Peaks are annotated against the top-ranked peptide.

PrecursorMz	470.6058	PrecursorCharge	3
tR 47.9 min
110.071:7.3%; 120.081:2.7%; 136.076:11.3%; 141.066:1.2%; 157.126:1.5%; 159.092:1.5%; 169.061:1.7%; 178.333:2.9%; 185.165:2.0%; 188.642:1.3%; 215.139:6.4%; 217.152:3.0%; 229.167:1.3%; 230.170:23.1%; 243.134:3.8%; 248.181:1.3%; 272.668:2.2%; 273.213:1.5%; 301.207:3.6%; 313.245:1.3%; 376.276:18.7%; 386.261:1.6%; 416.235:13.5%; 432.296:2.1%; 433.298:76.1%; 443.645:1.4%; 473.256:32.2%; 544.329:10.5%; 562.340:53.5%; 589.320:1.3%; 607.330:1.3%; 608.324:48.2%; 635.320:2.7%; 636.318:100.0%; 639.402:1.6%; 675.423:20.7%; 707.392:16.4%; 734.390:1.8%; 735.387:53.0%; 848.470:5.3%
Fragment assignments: {"376.276": "y1 +K[+229.1629]", "188.642": "y1++", "433.298": "y2 +G", "217.152": "y2++", "562.340": "y3 +E", "675.423": "y4 +L", "301.207": "b1 +[+229.1629]-A", "416.235": "b2 +D", "473.256": "b3 +G", "636.318": "b4 +Y", "735.387": "b5 +V", "848.470": "b6 +L", "544.329": "y3-H2O", "272.668": "y3-H2O++", "273.213": "a1", "608.324": "a4", "707.392": "a5", "215.139": "int LE-CO", "243.134": "int LE", "136.076": "Imm-Y", "230.170": "intact tag"}
Candidates, best first:
- [+229.1629]-ADGYVLEGK[+229.1629] - high
Modified residues: a TMT 6/10/11-plex tag on the N-terminus and a TMT 6/10/11-plex tag on K9
Chemical formula: C58[13C]8H106N12[15N]2O19
Error: -0.9 ppm
Matched intensity: 93%
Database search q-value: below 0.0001
Source protein: Small ribosomal subunit protein eS8 (RPS8, P62241)
Protein positions: 185-193
Observed mass: 1408.796 Da

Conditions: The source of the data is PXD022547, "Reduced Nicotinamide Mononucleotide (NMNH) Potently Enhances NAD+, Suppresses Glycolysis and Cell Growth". Species of origin: Homo sapiens. Recorded for this sample: material: cultured cells. Digestion protease: trypsin. The peptide ions were fragmented by HCD; the mass spectrometer was Orbitrap Fusion Lumos.